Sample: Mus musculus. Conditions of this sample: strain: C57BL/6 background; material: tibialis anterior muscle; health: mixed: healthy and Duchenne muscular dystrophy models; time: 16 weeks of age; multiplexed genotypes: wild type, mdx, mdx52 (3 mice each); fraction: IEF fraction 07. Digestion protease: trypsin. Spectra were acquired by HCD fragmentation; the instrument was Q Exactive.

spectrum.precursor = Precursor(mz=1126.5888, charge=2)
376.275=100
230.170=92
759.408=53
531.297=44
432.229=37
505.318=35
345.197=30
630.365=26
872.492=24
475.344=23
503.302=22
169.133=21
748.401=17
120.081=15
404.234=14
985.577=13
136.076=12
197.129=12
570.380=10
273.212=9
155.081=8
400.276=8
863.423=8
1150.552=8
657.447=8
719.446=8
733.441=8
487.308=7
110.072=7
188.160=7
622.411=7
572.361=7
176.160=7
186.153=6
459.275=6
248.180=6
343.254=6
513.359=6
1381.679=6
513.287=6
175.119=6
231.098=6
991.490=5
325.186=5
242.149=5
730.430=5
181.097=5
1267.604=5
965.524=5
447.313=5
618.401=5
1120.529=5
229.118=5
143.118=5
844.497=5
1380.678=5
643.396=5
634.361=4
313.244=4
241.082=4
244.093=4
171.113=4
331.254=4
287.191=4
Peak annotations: 376.275 y(1); 505.318 y(2); 634.361 y(3); 748.401 y(4); 863.423 y(5); 991.490 y(6); 1120.529 y(7); 1267.604 y(8); 1380.678 y(9); 345.197 b(1); 432.229 b(2); 531.297 b(3); 630.365 b(4); 759.408 b(5); 872.492 b(6); 985.577 b(7); 487.308 y(2)-H2O; 513.287 b(3)-H2O; 404.234 a(2); 503.302 a(3); 844.497 a(6); 229.118 internal VE; 244.093 internal QD; 120.081 imm(F); 230.170 intact tag; 1381.679 y(9) isotope
Assignment: (tmt)-DSVVEILFEQDNEEK(tmt)
Match confidence: secure
Mods: a TMT 6/10/11-plex tag on the N-terminus and a TMT 6/10/11-plex tag on K15 | Chemical formula: C93[13C]8H160N20[15N]2O35 | Calculated mass: 2251.1626 Da | Share of listed intensity explained: 68% | Bond coverage: 14 of 14 | Protein: Actin-related protein 10 (Actr10, Q9QZB7) | Position in protein: 264-278 | Species: Mus musculus | Measured neutral mass: 2251.163 Da